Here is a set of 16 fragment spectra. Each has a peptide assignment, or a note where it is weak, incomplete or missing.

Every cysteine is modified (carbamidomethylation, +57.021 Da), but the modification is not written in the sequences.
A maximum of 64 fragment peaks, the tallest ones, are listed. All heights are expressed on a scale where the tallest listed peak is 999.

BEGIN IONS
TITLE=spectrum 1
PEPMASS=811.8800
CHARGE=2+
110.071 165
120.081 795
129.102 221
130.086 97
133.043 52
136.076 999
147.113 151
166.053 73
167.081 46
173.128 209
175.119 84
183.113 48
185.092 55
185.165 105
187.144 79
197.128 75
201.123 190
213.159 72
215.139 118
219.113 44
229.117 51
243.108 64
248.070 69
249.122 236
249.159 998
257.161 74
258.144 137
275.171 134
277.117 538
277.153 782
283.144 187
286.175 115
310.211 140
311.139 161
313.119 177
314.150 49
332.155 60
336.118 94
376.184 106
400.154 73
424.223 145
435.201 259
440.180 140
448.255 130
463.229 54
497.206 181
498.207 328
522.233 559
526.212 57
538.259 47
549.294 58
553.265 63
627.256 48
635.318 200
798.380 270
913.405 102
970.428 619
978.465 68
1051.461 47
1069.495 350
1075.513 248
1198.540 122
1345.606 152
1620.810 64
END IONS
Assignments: 120.081 = imm(F), 129.102 = y_1-H2O, 130.086 = y_1-NH3, 133.043 = imm(C(cam)), 136.076 = imm(Y), 147.113 = y_1, 173.128 = internal LS-CO, 183.113 = internal LS-H2O, 201.123 = internal LS, 229.117 = internal EV, 248.070 = internal SC, 249.122 = internal FE-CO, 249.159 = a_2, 257.161 = y_2-H2O, 258.144 = y_2-NH3, 275.171 = y_2, 277.117 = internal FE, 277.153 = b_2, 283.144 = internal YF-CO, 311.139 = internal YF, 336.118 = internal GDY, 376.184 = internal FEV, 424.223 = b_3, 435.201 = y_3, 440.180 = internal YFE, 522.233 = y_4, 553.265 = b_4, 635.318 = y_5, 798.380 = y_6, 913.405 = y_7, 970.428 = y_8, 1069.495 = y_9, 1198.540 = y_10, 1345.606 = y_11
Best candidate: LYFEVGDYLSCQK via the M+1 peak 0.99
Modified residues: only the fixed ones
Chemical formula: C74H108N16O23S

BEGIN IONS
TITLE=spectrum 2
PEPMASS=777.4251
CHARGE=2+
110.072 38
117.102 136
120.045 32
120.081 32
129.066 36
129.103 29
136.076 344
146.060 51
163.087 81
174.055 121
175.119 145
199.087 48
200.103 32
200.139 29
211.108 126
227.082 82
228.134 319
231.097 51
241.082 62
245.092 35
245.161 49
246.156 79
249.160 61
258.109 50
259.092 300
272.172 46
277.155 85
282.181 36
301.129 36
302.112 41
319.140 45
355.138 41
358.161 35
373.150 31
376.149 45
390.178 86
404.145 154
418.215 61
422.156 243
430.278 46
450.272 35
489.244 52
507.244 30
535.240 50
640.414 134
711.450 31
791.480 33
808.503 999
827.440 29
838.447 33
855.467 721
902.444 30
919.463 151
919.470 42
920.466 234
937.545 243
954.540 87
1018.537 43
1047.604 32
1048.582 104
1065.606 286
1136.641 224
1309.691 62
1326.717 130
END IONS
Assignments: 175.119 = y_1, 200.103 = internal AQ, 200.139 = a_2, 211.108 = b_2-NH3, 228.134 = b_2, 246.156 = y_2, 258.109 = internal QE, 282.181 = internal API, 319.140 = internal QW[Trp->Kynurenin], 390.178 = internal QW[Trp->Kynurenin]A, 430.278 = y_4, 450.272 = internal PAPIA, 489.244 = b_4, 640.414 = y_6, 711.450 = y_7, 791.480 = y_8-NH3, 808.503 = y_8, 937.545 = y_9, 1047.604 = y_10-H2O, 1048.582 = y_10-NH3, 1065.606 = y_10, 1136.641 = y_11, 1309.691 = y_12-NH3, 1326.717 = y_12
Best candidate: VQW[Trp->Kynurenin]AQEPAPIAIAR 0.90
Modified residues: oxidation to kynurenine on W3
Chemical formula: C70H112N20O20

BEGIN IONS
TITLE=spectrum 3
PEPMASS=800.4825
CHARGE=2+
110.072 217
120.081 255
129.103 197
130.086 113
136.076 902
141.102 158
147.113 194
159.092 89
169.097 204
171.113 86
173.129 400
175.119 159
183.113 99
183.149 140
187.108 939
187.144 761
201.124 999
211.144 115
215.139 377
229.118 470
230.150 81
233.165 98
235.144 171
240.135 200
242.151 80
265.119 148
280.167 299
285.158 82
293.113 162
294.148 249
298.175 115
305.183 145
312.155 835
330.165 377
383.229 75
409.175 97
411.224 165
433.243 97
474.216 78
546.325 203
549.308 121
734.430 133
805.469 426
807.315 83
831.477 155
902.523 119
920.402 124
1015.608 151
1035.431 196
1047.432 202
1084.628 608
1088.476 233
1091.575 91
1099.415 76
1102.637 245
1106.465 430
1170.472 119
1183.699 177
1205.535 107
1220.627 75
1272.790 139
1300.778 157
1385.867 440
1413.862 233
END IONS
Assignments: 141.102 = a_2, 169.097 = b_2, 187.108 = y_2, 240.135 = b_3, 242.151 = internal GAI, 280.167 = internal PLS-H2O, 298.175 = internal PLS, 734.430 = b_8, 805.469 = b_9, 902.523 = b_10, 1015.608 = b_11, 1084.628 = b_12-H2O, 1102.637 = b_12, 1183.699 = b_13-H2O, 1300.778 = b_14, 1385.867 = a_15, 1413.862 = b_15
Best candidate: APARPGAIAPLSVVIPA 0.99
Modified residues: none
Chemical formula: C74H126N20O19

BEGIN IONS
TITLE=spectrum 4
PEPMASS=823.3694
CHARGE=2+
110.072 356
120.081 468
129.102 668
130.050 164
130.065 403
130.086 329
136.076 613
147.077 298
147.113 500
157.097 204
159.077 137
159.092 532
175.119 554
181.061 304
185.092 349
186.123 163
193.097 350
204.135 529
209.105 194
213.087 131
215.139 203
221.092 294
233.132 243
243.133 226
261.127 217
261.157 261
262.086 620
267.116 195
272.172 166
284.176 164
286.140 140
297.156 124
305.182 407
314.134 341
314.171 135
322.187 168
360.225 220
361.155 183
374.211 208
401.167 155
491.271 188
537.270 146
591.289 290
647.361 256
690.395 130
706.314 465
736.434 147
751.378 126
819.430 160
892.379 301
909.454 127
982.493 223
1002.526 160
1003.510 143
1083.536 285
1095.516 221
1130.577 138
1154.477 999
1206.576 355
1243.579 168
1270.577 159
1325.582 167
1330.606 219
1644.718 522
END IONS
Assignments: 120.081 = imm(F), 129.102 = y_1-H2O, 130.086 = y_1-NH3, 136.076 = imm(Y), 147.113 = y_1, 159.092 = imm(W), 186.123 = y_2-H2O, 204.135 = y_2, 305.182 = y_3, 591.289 = b_5, 706.314 = b_6, 892.379 = b_8, 1154.477 = b_10
Best candidate: RGYVDDGEFDWTGK via the M+1 peak 0.99
Modified residues: none
Chemical formula: C73H101N19O25

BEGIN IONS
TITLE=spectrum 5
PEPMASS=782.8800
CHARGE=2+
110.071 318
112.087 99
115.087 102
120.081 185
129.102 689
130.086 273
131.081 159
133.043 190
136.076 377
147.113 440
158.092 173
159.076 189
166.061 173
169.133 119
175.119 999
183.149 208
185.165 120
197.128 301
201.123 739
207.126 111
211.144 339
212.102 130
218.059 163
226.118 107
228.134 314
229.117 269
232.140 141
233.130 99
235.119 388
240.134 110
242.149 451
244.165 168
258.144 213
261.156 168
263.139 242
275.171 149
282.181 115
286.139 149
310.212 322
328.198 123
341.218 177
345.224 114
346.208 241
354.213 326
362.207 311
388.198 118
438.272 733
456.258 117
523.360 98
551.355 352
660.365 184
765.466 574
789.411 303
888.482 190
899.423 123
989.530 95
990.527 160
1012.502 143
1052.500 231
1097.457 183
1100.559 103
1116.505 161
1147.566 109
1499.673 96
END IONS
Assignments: 129.102 = y_1-H2O, 130.086 = y_1-NH3, 133.043 = imm(C(cam)), 147.113 = y_1, 201.123 = a_2, 229.117 = b_2, 258.144 = a_3, 275.171 = y_2, 286.139 = b_3, 328.198 = y_3-H2O, 346.208 = y_3, 660.365 = y_6, 789.411 = y_7, 888.482 = y_8, 989.530 = y_9, 990.527 = y_9 isotope, 1100.559 = y_10-NH3
Best candidate: DIGCQTVESNLAQK via the M+2 peak 0.99
Modified residues: only the fixed ones
Chemical formula: C63H107N19O25S

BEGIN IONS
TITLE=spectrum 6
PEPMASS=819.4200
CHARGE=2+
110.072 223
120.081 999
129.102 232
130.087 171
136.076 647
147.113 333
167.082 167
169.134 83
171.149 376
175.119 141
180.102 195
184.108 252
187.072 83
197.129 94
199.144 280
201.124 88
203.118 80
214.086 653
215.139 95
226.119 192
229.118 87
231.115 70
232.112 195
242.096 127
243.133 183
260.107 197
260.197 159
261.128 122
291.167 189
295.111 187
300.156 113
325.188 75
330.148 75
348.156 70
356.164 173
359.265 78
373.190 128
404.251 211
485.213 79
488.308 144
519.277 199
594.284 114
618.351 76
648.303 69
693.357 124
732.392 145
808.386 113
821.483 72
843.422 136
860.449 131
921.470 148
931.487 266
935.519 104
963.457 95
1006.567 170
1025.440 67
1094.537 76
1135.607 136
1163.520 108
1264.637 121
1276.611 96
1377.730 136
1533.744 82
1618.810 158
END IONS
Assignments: 120.081 = imm(F), 129.102 = y_1-H2O, 130.087 = y_1-NH3, 147.113 = y_1, 232.112 = a_2, 242.096 = b_2-H2O, 260.107 = b_2, 260.197 = y_2, 356.164 = b_3-NH3, 359.265 = y_3, 373.190 = b_3, 488.308 = y_4, 821.483 = y_7, 935.519 = y_8, 1135.607 = y_10, 1264.637 = y_11, 1377.730 = y_12
Best candidate: QMLEEANSFVEVIK via the M+1 peak 0.99
Modified residues: none
Chemical formula: C72H117N17O24S

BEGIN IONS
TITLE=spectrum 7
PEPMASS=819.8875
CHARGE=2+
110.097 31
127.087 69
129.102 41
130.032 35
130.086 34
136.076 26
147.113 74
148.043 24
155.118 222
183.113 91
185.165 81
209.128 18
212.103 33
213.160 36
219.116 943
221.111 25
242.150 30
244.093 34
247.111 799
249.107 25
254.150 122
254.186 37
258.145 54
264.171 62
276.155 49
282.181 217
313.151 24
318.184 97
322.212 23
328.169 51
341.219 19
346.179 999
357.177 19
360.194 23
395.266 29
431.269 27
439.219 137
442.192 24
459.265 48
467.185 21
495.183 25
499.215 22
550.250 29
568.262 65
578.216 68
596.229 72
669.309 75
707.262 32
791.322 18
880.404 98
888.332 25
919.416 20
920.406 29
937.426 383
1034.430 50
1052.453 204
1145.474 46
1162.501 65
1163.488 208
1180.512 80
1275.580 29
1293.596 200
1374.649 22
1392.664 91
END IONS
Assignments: 129.102 = y_1-H2O, 130.086 = y_1-NH3, 136.076 = imm(Y), 147.113 = y_1, 183.113 = b_2-CH4SO, 185.165 = internal VI-CO, 212.103 = internal PN, 213.160 = internal VI, 219.116 = a_2, 242.150 = internal IQ, 244.093 = internal QD, 247.111 = b_2, 258.145 = y_2-H2O, 276.155 = y_2, 282.181 = b_3-CH4SO, 313.151 = internal PNT, 318.184 = a_3, 328.169 = b_3-H2O, 341.219 = internal VIQ, 346.179 = b_3, 357.177 = internal IQD, 395.266 = b_4-CH4SO, 431.269 = a_4, 439.219 = y_3, 442.192 = internal PNTE, 459.265 = b_4, 550.250 = y_4-H2O, 568.262 = y_4, 669.309 = y_5, 880.404 = y_7, 919.416 = y_8-H2O, 920.406 = y_8-NH3, 937.426 = y_8, 1052.453 = y_9, 1162.501 = y_10-H2O, 1163.488 = y_10-NH3, 1180.512 = y_10, 1275.580 = y_11-H2O, 1293.596 = y_11, 1374.649 = y_12-H2O, 1392.664 = y_12
Best candidate: M[Oxidation]VVIQDGPNTEYEK 0.99
Modified residues: oxidation on M1
Chemical formula: C70H111N17O26S

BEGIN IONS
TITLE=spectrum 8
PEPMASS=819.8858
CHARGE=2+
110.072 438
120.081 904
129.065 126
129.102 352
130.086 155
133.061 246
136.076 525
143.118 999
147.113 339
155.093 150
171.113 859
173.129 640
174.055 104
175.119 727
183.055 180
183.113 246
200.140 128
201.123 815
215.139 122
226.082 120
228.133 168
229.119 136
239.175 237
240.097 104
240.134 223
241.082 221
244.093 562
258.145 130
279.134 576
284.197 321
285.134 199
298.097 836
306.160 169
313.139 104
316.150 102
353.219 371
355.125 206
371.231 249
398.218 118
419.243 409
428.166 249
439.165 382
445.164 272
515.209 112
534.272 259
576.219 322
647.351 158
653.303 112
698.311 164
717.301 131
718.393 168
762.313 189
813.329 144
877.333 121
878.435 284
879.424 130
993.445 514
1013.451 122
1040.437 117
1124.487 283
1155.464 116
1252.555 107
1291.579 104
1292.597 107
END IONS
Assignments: 110.072 = imm(H), 120.081 = imm(F), 136.076 = imm(Y), 143.118 = a_2, 171.113 = b_2, 279.134 = y_2, 284.197 = b_3, 316.150 = internal SLD, 353.219 = b_4-H2O, 371.231 = b_4, 398.218 = internal LFH, 439.165 = y_3, 445.164 = internal FHC, 576.219 = y_4, 1040.437 = y_8, 1155.464 = y_9, 1291.579 = y_11-CH4SO
Best candidate: GLLSLDGM[Oxidation]LFHCPY 0.99
Modified residues: oxidation on M8
Chemical formula: C74H111N17O21S2

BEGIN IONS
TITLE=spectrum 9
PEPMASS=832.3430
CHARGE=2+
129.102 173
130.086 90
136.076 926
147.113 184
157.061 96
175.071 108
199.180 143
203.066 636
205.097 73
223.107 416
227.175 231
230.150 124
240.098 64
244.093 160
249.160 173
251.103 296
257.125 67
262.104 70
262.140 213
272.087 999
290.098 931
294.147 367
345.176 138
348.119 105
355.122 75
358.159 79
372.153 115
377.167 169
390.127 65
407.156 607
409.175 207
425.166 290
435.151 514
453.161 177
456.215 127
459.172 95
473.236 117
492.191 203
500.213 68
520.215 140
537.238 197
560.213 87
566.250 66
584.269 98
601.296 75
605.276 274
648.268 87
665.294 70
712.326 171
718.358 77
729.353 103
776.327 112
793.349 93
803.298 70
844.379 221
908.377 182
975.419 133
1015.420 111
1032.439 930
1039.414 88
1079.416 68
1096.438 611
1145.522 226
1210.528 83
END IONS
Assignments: 129.102 = y_1-H2O, 130.086 = y_1-NH3, 136.076 = imm(Y), 147.113 = y_1, 175.071 = a_2, 203.066 = b_2, 223.107 = internal SY-CO, 230.150 = y_2-CH4SO, 244.093 = internal DQ, 251.103 = internal SY, 257.125 = internal QQ, 262.104 = a_3, 272.087 = b_3-H2O, 290.098 = b_3, 294.147 = y_2, 345.176 = y_3-CH4SO, 372.153 = internal DQQ, 409.175 = y_3, 425.166 = a_4, 435.151 = b_4-H2O, 453.161 = b_4, 473.236 = y_4-CH4SO, 500.213 = internal DQQQ, 520.215 = y_8++, 537.238 = y_4, 566.250 = b_5, 601.296 = y_5-CH4SO, 648.268 = y_5-NH3, 665.294 = y_5, 729.353 = y_6-CH4SO, 776.327 = y_6-NH3, 793.349 = y_6, 844.379 = y_7-CH4SO, 908.377 = y_7, 975.419 = y_8-CH4SO, 1032.439 = y_9-CH4SO, 1039.414 = y_8, 1079.416 = y_9-NH3, 1096.438 = y_9, 1145.522 = y_10-CH4SO
Best candidate: SDSYIGMDQQQDM[Oxidation]K via the M+2 peak 0.99
Modified residues: oxidation on M13
Chemical formula: C66H104N18O28S2

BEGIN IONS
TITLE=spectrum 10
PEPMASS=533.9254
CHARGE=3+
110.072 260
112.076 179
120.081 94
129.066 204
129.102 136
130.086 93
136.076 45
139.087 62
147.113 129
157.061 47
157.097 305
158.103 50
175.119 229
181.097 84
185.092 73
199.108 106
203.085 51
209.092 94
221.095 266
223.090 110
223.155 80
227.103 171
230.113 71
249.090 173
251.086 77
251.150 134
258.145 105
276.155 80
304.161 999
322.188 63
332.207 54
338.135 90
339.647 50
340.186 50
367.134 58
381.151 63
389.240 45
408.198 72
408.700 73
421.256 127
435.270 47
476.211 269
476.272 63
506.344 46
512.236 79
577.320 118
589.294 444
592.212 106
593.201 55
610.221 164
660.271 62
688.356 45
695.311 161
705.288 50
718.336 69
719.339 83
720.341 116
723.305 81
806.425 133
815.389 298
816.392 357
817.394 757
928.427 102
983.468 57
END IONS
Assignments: 110.072 = imm(H), 129.102 = y_1-H2O, 130.086 = y_1-NH3, 147.113 = y_1, 258.145 = y_2-H2O, 276.155 = y_2, 381.151 = b_3, 389.240 = y_3, 476.272 = y_4, 577.320 = y_5, 592.212 = b_5-H2O, 593.201 = b_5-NH3, 610.221 = b_5, 688.356 = y_6-NH3, 695.311 = a_6, 723.305 = b_6, 806.425 = y_7
Best candidate: ENHNN[Deamidated]IATQTSIEK 0.60 / ENHN[Deamidated]NIATQTSIEK 0.30 / EN[Deamidated]HNNIATQTSIEK 0.05

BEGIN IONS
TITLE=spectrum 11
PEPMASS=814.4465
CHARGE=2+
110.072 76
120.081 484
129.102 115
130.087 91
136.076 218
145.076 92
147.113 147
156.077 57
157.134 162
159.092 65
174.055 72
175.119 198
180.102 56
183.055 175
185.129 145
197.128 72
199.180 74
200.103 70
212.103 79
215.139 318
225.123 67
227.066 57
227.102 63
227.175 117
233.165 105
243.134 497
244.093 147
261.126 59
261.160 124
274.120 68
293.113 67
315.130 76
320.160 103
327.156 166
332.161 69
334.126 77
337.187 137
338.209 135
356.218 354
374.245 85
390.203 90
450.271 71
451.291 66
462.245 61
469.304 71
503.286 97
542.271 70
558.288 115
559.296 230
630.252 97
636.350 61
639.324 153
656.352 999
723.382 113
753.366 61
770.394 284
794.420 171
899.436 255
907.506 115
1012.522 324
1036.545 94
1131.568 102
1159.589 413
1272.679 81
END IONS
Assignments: 120.081 = imm(F), 159.092 = imm(W), 175.119 = y_1, 199.180 = internal IL-CO, 212.103 = internal NP, 215.139 = a_2, 225.123 = b_2-H2O, 227.175 = internal IL, 233.165 = internal LF-CO, 243.134 = b_2, 244.093 = internal EN, 261.160 = internal LF, 338.209 = b_3-H2O, 356.218 = b_3, 374.245 = internal LLF, 390.203 = internal FLE, 451.291 = b_4-H2O, 462.245 = y_3, 469.304 = b_4, 503.286 = internal LFLE, 542.271 = y_4-NH3, 559.296 = y_4, 639.324 = y_5-NH3, 656.352 = y_5, 753.366 = y_6-NH3, 770.394 = y_6, 899.436 = y_7, 1012.522 = y_8, 1159.589 = y_9, 1272.679 = y_10
Best candidate: EILLFLENPPPW[Trp->Kynurenin]R 0.90
Modified residues: oxidation to kynurenine on W12
Chemical formula: C78H118N18O20

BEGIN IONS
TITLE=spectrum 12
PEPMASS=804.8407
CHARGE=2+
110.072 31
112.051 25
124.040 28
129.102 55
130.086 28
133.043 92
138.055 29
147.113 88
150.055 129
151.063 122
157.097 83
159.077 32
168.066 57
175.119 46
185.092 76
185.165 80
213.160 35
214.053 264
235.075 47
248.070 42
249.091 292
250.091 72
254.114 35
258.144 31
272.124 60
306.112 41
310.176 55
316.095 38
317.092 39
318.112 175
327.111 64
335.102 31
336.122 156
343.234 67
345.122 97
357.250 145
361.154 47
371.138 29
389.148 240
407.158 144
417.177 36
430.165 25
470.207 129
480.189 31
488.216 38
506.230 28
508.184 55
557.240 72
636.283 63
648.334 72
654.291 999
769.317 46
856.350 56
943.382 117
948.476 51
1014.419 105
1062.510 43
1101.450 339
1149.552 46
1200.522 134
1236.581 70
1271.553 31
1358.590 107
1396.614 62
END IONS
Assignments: 129.102 = y_1-H2O, 130.086 = y_1-NH3, 133.043 = imm(C(cam)), 147.113 = y_1, 159.077 = internal SA, 185.092 = b_2-CH4SO, 235.075 = internal M[Oxidation]S, 248.070 = internal SC, 249.091 = b_2, 258.144 = internal SAV, 272.124 = b_3-CH4SO, 306.112 = internal M[Oxidation]SA, 310.176 = y_2, 318.112 = b_3-H2O, 327.111 = internal PSC-H2O, 336.122 = b_3, 345.122 = internal PSC, 389.148 = b_4-H2O, 407.158 = b_4, 470.207 = y_3, 488.216 = b_5-H2O, 506.230 = b_5, 508.184 = internal PSCY, 557.240 = y_4, 636.283 = y_12++, 654.291 = y_5, 769.317 = y_6, 856.350 = y_7, 943.382 = y_8, 1014.419 = y_9, 1101.450 = y_10, 1200.522 = y_11, 1271.553 = y_12, 1358.590 = y_13
Best candidate: TM[Oxidation]SAVSASSDPSCYK via the M+2 peak 0.99
Modified residues: oxidation on M2
Chemical formula: C64H103N17O27S2

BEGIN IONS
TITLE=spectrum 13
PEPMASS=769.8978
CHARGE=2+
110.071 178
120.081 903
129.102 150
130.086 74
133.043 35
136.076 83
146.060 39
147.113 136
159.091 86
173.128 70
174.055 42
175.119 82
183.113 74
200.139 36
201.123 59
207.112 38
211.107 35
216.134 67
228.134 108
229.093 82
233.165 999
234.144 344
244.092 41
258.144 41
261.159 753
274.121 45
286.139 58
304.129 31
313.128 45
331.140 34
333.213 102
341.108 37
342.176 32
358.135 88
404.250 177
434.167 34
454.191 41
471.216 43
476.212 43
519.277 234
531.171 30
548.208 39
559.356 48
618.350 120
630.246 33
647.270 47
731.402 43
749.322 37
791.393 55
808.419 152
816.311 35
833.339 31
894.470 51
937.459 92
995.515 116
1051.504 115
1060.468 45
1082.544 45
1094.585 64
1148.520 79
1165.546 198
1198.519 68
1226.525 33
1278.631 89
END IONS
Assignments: 120.081 = imm(F), 129.102 = y_1-H2O, 130.086 = y_1-NH3, 147.113 = y_1, 159.091 = imm(W), 200.139 = internal IN-CO, 216.134 = y_2-H2O, 228.134 = internal IN, 229.093 = internal NN, 233.165 = a_2, 234.144 = y_2, 244.092 = internal NE, 258.144 = internal AVS, 261.159 = b_2, 286.139 = internal VDA, 333.213 = y_3, 342.176 = internal INN, 358.135 = internal NNE, 404.250 = y_4, 434.167 = internal NEW[Trp->Kynurenin], 471.216 = internal INNE, 476.212 = internal W[Trp->Kynurenin]VDA, 519.277 = y_5, 548.208 = internal NNEW[Trp->Kynurenin], 618.350 = y_6, 791.393 = y_7-NH3, 808.419 = y_7, 937.459 = y_8, 1051.504 = y_9, 1148.520 = y_10-NH3, 1165.546 = y_10, 1278.631 = y_11
Best candidate: LFINNEW[Trp->Kynurenin]VDAVSK 0.90
Modified residues: oxidation to kynurenine on W7
Chemical formula: C70H107N17O22

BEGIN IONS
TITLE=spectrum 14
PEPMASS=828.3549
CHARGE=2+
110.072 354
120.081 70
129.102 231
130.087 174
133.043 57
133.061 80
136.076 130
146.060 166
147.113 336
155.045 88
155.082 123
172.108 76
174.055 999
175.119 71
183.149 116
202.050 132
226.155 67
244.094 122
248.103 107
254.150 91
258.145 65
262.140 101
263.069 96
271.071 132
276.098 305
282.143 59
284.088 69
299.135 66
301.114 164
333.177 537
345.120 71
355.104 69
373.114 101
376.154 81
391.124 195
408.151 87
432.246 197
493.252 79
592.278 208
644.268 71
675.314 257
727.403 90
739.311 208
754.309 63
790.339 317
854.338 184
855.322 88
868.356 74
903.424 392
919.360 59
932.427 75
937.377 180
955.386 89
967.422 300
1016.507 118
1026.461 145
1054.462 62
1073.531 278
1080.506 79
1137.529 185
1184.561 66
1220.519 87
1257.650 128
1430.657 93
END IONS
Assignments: 129.102 = y_1-H2O, 130.087 = y_1-NH3, 133.043 = imm(C(cam)), 147.113 = y_1, 248.103 = a_2, 258.145 = y_2-H2O, 276.098 = b_2, 301.114 = internal DQG, 333.177 = y_3, 373.114 = b_3-H2O, 376.154 = internal LDM[Oxidation], 391.124 = b_3, 432.246 = y_4, 592.278 = y_5, 675.314 = y_6-CH4SO, 739.311 = y_6, 790.339 = y_7-CH4SO, 854.338 = y_7, 903.424 = y_8-CH4SO, 967.422 = y_8, 1016.507 = y_9-CH4SO, 1073.531 = y_10-CH4SO, 1080.506 = y_9, 1137.529 = y_10
Best candidate: GW[Dioxidation]DQGLLDM[Oxidation]CVGEK 0.90
Modified residues: dioxidation on W2 and oxidation on M9
Chemical formula: C68H106N18O26S2

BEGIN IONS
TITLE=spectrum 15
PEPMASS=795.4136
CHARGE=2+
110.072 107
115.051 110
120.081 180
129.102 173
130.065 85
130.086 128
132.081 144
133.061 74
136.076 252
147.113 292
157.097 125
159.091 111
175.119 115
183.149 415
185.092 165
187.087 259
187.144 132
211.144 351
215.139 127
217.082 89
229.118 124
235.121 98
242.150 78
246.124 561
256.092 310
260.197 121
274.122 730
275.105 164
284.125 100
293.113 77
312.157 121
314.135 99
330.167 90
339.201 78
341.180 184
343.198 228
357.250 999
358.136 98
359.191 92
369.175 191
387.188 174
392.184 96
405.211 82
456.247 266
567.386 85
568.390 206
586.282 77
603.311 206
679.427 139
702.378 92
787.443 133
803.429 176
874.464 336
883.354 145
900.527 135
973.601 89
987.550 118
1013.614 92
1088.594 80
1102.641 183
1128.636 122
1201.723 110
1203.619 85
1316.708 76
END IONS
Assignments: 120.081 = imm(F), 157.097 = a_2, 175.119 = y_1, 185.092 = b_2, 314.135 = b_3, 787.443 = y_7, 900.527 = y_8, 1013.614 = y_9, 1128.636 = y_10
Best candidate: SPEFDLLNVQALSR via the M+1 peak 0.85
Modified residues: none
Chemical formula: C70H113N19O23

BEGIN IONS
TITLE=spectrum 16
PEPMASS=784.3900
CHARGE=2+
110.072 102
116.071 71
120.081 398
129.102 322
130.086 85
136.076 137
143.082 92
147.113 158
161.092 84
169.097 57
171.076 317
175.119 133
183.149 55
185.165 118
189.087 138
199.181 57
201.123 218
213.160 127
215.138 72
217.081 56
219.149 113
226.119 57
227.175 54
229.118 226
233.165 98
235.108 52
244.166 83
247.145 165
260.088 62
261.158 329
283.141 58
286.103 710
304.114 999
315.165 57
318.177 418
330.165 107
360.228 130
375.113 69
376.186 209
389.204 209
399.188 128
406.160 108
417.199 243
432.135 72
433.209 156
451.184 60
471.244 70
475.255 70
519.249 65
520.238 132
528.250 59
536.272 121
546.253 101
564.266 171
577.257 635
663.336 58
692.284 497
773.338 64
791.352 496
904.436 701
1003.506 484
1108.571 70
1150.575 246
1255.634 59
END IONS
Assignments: 120.081 = imm(F), 129.102 = y_1-H2O, 130.086 = y_1-NH3, 147.113 = y_1, 161.092 = a_2, 171.076 = b_2-H2O, 185.165 = internal VL-CO, 189.087 = b_2, 201.123 = internal DL-CO, 213.160 = internal VL, 217.081 = internal TD, 219.149 = internal FV-CO, 229.118 = internal DL, 247.145 = internal FV, 260.088 = internal DGS, 261.158 = y_2, 286.103 = b_3-H2O, 304.114 = b_3, 318.177 = y_3, 330.165 = internal TDL, 360.228 = internal LFV, 375.113 = internal DGSD, 376.186 = internal DLF, 389.204 = a_4, 399.188 = b_4-H2O, 417.199 = b_4, 433.209 = y_4, 475.255 = internal DLFV, 520.238 = y_5, 536.272 = a_5, 546.253 = b_5-H2O, 564.266 = b_5, 577.257 = y_6, 663.336 = b_6, 692.284 = y_7, 773.338 = y_8-H2O, 791.352 = y_8, 904.436 = y_9, 1003.506 = y_10, 1150.575 = y_11
Best candidate: STDLFVLVDGSDGNK via the M+1 peak 0.99
Modified residues: none
Chemical formula: C67H107N17O26

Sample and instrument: Species in the dataset: Spodoptera frugiperda and Trichoplusia ni. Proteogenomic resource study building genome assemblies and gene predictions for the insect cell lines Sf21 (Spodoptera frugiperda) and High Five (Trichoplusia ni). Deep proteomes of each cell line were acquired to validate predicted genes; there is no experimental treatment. Proteolysis was carried out with trypsin. Fragment m/z values are singly charged equivalents where a charge could be assigned, and as recorded otherwise.